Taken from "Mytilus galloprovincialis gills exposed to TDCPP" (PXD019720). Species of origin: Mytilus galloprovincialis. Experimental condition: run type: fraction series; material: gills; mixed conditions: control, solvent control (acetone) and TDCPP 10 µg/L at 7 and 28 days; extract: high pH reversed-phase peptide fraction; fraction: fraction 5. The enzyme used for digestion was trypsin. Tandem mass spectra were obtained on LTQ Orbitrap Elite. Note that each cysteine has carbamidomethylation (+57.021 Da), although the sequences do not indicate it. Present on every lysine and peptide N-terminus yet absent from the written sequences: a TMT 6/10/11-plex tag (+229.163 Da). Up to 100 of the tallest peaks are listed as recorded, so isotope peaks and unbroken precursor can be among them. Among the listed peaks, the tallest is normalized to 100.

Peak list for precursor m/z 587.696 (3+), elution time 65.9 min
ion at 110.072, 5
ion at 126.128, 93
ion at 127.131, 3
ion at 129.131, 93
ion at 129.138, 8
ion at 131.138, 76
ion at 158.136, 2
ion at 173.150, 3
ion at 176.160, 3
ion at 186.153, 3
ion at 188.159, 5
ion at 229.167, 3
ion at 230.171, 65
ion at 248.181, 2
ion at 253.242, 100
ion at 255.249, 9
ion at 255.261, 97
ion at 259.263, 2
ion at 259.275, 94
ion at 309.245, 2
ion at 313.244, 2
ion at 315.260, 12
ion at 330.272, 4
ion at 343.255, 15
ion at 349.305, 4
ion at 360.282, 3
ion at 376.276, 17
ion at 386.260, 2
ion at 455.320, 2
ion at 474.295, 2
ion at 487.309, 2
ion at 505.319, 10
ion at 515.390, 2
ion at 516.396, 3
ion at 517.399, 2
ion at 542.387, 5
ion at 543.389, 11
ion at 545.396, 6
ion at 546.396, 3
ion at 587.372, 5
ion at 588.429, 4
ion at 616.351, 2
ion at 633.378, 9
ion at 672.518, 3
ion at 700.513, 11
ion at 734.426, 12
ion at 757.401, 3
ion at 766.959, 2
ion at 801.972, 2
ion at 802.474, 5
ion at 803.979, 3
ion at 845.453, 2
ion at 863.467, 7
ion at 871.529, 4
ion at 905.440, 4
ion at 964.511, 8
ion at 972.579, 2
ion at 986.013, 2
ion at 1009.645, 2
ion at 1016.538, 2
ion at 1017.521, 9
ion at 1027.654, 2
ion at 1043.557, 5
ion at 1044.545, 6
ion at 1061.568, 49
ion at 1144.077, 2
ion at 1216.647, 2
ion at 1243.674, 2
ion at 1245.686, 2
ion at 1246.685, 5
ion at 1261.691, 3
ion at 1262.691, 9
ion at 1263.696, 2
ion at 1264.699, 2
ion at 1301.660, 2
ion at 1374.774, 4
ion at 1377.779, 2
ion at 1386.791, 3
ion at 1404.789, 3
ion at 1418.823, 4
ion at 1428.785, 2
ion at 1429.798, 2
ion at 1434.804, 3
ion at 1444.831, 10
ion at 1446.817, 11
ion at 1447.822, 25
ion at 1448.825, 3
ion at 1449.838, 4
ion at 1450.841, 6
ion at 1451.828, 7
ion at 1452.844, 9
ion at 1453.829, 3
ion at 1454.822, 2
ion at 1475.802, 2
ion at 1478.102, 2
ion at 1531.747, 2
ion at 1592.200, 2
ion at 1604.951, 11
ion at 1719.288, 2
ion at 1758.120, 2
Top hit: LKPTETQEK
Confidence in the match: 0.99
Alternative assignments: nothing close
Matched intensity: 47%
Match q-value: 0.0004
Observed mass: 1760.066 Da
Peak identities: 376.276 [y1], 505.319 [y2], 633.378 [y3], 734.426 [y4], 863.467 [y5], 964.511 [y6], 1061.568 [y7], 1418.823 [y8], 343.255 [b1], 700.513 [b2], 1027.654 [b5], 487.309 [y2-H2O], 616.351 [y3-NH3], 845.453 [y5-H2O], 1043.557 [y7-H2O], 1044.545 [y7-NH3], 1009.645 [b5-H2O], 315.260 [a1], 672.518 [a2], 230.171 [intact tag], 126.128 [reporter], 127.131 [reporter], 129.131 [reporter], 129.138 [reporter], 131.138 [reporter]